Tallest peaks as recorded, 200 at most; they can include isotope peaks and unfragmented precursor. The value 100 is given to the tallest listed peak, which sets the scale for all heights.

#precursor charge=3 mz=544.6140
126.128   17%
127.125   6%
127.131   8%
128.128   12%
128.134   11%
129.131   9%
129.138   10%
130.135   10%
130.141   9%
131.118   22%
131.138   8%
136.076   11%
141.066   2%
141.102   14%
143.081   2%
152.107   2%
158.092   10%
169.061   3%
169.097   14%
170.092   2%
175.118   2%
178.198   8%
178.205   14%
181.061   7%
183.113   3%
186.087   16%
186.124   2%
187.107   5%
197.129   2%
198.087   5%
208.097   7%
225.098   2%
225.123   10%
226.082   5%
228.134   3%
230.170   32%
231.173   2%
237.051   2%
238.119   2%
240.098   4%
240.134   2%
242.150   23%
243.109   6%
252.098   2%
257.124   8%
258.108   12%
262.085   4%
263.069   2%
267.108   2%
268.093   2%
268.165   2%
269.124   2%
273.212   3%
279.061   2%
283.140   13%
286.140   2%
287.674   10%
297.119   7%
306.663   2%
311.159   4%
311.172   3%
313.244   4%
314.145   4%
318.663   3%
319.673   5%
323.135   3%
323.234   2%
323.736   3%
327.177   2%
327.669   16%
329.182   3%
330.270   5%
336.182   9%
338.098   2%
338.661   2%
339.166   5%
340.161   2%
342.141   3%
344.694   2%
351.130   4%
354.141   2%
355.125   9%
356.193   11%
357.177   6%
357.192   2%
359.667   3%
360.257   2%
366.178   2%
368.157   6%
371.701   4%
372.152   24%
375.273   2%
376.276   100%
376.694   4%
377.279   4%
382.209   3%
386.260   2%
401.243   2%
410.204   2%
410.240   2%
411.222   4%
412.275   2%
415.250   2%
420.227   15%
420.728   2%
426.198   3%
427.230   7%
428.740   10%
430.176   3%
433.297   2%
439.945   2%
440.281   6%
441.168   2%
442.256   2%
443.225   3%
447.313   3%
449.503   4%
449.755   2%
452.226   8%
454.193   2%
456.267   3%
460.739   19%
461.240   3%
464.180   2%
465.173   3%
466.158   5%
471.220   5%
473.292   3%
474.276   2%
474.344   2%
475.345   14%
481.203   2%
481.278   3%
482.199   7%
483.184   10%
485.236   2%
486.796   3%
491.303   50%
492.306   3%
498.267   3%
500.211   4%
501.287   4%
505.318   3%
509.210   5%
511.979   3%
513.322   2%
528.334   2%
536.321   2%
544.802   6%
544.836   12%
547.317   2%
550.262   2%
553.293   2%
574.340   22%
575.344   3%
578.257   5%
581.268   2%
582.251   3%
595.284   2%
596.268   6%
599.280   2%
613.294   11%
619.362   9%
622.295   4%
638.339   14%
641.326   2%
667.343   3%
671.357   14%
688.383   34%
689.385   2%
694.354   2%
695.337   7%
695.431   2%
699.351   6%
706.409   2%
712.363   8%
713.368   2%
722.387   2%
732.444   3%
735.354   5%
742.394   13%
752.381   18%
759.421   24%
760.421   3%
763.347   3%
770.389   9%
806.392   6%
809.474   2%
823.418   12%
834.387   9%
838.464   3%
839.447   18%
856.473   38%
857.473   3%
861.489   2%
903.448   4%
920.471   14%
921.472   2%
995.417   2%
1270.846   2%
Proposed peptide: LQNAADVPANM[Oxidation]DK[TMT6plex]
Confidence: 99%
Competing matches: -
Chemical formula: C65[13C]4H115N18[15N]O24S
Theoretical neutral mass: 1630.8188 Da
Mass error: +0.9 ppm
Intensity explained: 55%
Bond coverage: 11 of 12
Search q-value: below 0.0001
Protein match: Cytosolic purine 5'-nucleotidase (Nt5c2, Q3V1L4)
Precursor neutral mass: 1630.820 Da
Assignments: tag reporter 126.128; tag reporter 127.125; tag reporter 127.131; tag reporter 128.128; tag reporter 128.134; tag reporter 129.131; tag reporter 129.138; tag reporter 130.135; tag reporter 130.141; tag reporter 131.138; b2-NH3 225.123; cleaved tag 230.170; cleaved tag isotope 231.173; b2 242.150; NAA internal 257.124; AAD internal 258.108; VPA internal 268.165; PAN internal 283.140; ADV internal 286.140; y3-CH4SO++ 287.674; y3-NH3++ 311.159; QNA internal 314.145; y3++ 319.673; b3-NH3 339.166; y4-CH4SO++ 344.694; b3 356.193; AADV internal 357.177; NAAD internal 372.152; y1 376.276; y4++ 376.694; y1 isotope 377.279; VPAN internal 382.209; b4-NH3 410.204; b4 427.230; y6-CH4SO++ 428.740; PANM[Oxidation] internal 430.176; y6-NH3++ 452.226; y6++ 460.739; y6++ isotope 461.240; y2-H2O 473.292; y2-NH3 474.276; y2 491.303; y2 isotope 492.306; b5 498.267; y3-CH4SO 574.340; y3-CH4SO isotope 575.344; b6-H2O 595.284; b6-NH3 596.268; b6 613.294; y3 638.339; y4-CH4SO 688.383; y4-CH4SO isotope 689.385; b7-H2O 694.354; b7-NH3 695.337; b7 712.363; b7 isotope 713.368; y4-NH3 735.354; y4 752.381; y5-CH4SO 759.421; y5-CH4SO isotope 760.421; y5-NH3 806.392; y5 823.418; y6-CH4SO 856.473; y6-CH4SO isotope 857.473; y6-NH3 903.448; y6 920.471; y6 isotope 921.472

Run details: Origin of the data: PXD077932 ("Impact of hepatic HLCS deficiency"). The sample comes from Mus musculus. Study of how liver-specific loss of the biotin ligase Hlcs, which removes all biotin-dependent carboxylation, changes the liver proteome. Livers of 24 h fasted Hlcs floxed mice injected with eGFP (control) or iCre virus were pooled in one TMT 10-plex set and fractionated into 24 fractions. Conditions of this sample: run type: fraction series; material: liver; genotype: Hlcs floxed; time: 24 h fasted; tmt mix: eGFP-injected control and iCre-injected Hlcs liver knockout; fraction: 3. Proteins were digested with trypsin. MS/MS on Orbitrap Fusion Lumos, fragmentation by HCD.